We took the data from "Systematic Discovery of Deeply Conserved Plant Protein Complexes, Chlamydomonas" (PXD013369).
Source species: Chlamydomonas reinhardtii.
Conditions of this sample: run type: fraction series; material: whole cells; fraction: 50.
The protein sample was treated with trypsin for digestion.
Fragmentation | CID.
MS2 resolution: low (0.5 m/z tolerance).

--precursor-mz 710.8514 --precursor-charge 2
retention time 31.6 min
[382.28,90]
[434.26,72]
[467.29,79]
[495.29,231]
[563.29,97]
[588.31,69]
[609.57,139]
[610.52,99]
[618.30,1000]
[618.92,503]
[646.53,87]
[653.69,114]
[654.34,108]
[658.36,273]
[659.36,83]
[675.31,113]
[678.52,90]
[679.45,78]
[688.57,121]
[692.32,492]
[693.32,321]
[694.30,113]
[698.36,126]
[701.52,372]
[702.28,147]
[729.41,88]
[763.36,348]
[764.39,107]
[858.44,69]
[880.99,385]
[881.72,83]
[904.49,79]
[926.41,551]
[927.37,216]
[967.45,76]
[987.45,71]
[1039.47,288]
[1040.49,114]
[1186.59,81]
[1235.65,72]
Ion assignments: y4 434.26; y5 563.29; y6 692.32; y7 763.36; y8 926.41; y9 1039.47; y11 1235.65; y11²⁺ 618.30; b5 382.28; b6 495.29; b7 658.36; b8 729.41; b9 858.44; b10 987.45; y6-NH3 675.31; a6 467.29; parent-H2O²⁺ 701.52; b7+i 659.36; y7+i 764.39; y8+i 927.37; y9+i 1040.49
Interpretation: GGAPVLYAEEGETK [99%]
PTMs: none | Chemical formula: C62H97N15O23 | Theoretical neutral mass: 1419.6882 Da | Precursor error: +0.1 ppm | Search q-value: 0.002 | Protein's organism: Chlamydomonas reinhardtii | Observed mass: 1419.688 Da